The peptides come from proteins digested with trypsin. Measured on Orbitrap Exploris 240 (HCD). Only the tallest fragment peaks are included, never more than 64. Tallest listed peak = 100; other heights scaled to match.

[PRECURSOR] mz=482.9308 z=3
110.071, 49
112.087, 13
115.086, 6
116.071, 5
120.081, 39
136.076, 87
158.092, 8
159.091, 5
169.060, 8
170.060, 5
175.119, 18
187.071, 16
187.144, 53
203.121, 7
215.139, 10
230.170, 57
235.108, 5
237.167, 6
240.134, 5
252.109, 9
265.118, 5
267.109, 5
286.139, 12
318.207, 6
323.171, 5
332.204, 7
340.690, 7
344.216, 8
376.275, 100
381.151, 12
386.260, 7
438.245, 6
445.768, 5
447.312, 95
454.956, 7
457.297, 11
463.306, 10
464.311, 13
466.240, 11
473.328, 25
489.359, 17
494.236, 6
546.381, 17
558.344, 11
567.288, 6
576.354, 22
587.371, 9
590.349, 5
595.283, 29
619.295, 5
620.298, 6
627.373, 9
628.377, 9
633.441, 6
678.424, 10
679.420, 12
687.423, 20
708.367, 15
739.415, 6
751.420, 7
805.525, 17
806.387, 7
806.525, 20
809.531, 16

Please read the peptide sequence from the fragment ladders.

For the precursor at m/z 482.9308 in charge state 3+, the neutral mass is 1445.771 Da.

The y series goes from the C-terminus, and its starting value is water plus a proton (19.018):
y1 376.275: +357.257 = K(+229.16)
y2 447.312: +71.037 = A
y3 576.354: +129.042 = E
y4 739.415: +163.061 = Y
Step from the final y ion to the whole peptide (MH+): 707.36 = a gap of unknown composition

b ladder from the N-terminus, baseline proton = 1.007:
b2 215.139: +214.132 = perhaps L/I + T (order unknown)
b4 466.240: +251.101 = perhaps H + N (order unknown)
b5 595.283: +129.043 = E
b6 708.367: +113.084 = L/I

These steps get as far as [214.132 Da][251.101 Da]ELYEAK[+229.1629], leaving the gaps open. L = Leu or Ile.

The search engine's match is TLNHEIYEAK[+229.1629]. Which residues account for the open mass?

- TL: calculated 214.132, observed 214.132
- NH: calculated 251.102, observed 251.101
Whole peptide: calculated 1445.772 Da, measured 1445.771.

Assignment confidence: very strong, 99%
Peak identities:
mz,ion
376.28,y1
447.31,y2
576.35,y3
739.42,y4
215.14,b2
466.24,b4
595.28,b5
708.37,b6
558.34,y3-18
187.14,a2
438.25,a4
567.29,a5
252.11,int. NH
267.11,int. HE
381.15,int. NHE
494.24,int. LNHE
110.07,Imm-H
136.08,Imm-Y
230.17,cleaved tag